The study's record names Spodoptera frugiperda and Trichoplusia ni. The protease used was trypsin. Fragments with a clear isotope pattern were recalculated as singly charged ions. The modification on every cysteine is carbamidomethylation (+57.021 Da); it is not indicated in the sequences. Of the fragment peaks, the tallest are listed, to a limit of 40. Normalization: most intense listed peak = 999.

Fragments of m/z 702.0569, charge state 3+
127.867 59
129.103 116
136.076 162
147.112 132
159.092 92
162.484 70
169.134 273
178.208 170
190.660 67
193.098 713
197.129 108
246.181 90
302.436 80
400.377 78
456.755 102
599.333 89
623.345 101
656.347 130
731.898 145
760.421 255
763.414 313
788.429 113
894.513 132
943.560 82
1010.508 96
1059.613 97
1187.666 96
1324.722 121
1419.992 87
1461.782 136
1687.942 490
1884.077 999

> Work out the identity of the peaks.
[(147.112, "y1 +K"), (246.181, "y2 +V"), (760.421, "y7"), (1059.613, "y10 +SLV"), (1187.666, "y11 +Q"), (1324.722, "y12 +H"), (1461.782, "y13 +H"), (1687.942, "y15 +LI"), (1884.077, "y17 +PV"), (623.345, "b11 2+"), (129.103, "y1-H2O"), (193.098, "a2"), (169.134, "PV-CO internal"), (197.129, "PV internal"), (136.076, "imm Y")]

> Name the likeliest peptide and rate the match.
GYPVLIHHQSLVESANIVK
Assignment confidence: 99%

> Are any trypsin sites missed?
There are none.